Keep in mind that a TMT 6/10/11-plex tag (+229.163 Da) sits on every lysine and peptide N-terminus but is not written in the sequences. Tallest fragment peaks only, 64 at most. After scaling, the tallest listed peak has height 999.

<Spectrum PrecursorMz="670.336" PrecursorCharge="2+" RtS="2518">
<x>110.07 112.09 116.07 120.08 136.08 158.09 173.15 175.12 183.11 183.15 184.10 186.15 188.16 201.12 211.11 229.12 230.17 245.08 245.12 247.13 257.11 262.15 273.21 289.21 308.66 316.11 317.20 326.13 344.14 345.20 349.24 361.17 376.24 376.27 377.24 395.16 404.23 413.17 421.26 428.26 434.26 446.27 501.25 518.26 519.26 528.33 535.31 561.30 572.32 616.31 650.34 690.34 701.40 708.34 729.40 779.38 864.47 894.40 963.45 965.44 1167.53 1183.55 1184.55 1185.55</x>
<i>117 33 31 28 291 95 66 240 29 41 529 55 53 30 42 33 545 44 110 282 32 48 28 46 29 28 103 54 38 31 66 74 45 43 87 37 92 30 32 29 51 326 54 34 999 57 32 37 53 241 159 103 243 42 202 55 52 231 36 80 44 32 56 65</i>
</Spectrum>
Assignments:
- 230.17: tag ion
- 446.27: y4
- 175.12: y1
- 894.40: b6
- 650.34: b4
- 245.12: y2-NH3
- 690.34: y6
- 158.09: y1-NH3
- 377.24: b1
- 965.44: b7
- 349.24: a1
- 779.38: b5
- 434.26: b2
- 262.15: y2
- 561.30: y5
- 963.45: y9
- 112.09: imm R-NH3
- 535.31: b3
- 428.26: y4-H2O
- 316.11: internal EDA
- 120.08: imm F
Top candidate: FGTDEDALSR
How sure: very strong, 99%
Modifications: only the fixed ones | Calculated mass: 1338.6618 Da | Protein: Annexin (KIW84_056064, A0A9D4WX61) | Location: 257-266 | Organism: Pisum sativum

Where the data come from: The biological material was derived from Lathyrus oleraceus subsp. oleraceus. Sample details: material: seed protein isolate. Enzyme: trypsin. Instrument: Q Exactive, HCD.